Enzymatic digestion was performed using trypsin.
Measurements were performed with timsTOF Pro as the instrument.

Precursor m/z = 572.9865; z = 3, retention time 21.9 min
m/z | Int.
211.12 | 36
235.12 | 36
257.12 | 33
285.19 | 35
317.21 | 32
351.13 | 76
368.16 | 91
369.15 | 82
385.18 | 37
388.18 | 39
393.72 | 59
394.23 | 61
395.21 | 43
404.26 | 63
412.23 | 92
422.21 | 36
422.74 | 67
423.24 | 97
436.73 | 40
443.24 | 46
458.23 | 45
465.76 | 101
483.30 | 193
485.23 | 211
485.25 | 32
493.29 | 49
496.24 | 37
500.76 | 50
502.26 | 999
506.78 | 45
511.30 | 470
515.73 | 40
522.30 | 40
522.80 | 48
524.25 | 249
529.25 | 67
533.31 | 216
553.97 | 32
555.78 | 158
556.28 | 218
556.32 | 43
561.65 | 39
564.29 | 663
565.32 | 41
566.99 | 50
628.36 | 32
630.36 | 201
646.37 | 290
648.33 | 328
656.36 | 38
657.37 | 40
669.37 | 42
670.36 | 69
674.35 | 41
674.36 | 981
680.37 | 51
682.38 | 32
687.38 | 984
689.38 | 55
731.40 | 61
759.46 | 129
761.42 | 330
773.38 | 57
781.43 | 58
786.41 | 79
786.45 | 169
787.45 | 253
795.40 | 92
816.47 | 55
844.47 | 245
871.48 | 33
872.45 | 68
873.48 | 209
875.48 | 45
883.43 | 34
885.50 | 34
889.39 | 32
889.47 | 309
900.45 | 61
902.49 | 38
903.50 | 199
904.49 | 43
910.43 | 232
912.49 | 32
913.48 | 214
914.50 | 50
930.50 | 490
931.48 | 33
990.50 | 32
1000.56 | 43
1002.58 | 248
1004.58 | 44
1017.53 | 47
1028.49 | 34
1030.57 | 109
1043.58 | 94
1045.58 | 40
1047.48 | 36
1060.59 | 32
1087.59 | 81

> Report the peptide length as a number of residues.
Number of residues: 16.

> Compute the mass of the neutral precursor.
By the relation M = (m/z − 1.00728) × 3, M is 1715.938 Da.

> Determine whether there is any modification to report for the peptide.
No, nothing to report.

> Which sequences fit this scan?
1. RPASVYIGSVGKPTER - confident

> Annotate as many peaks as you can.
y4: 502.26
y5: 630.36
y6: 687.38
y7: 786.45
y7²⁺: 393.72
y8: 873.48
y9: 930.50
y9²⁺: 465.76
y10: 1043.58
y10²⁺: 522.30
b4: 412.23
b5: 511.30
b6: 674.36
b7: 787.45
b7²⁺: 394.23
b8: 844.47
b8²⁺: 422.74
b10: 1030.57
b11: 1087.59
y3-NH3: 388.18
y4-NH3: 485.23
y6-H2O: 669.37
y6-NH3: 670.36
y9-H2O: 912.49
b4-NH3: 395.21
b5-H2O: 493.29
b6-H2O: 656.36
b9-H2O: 913.48
b10-H2O²⁺: 506.78
a5: 483.30
a6: 646.37
a8: 816.47
a10: 1002.58
parent-H2O³⁺: 566.99
int VGK: 285.19
y10²⁺+i: 522.80

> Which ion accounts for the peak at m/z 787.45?
At m/z 787.45: b7, corresponding to the first 7 residues (RPASVYI), charge 1+.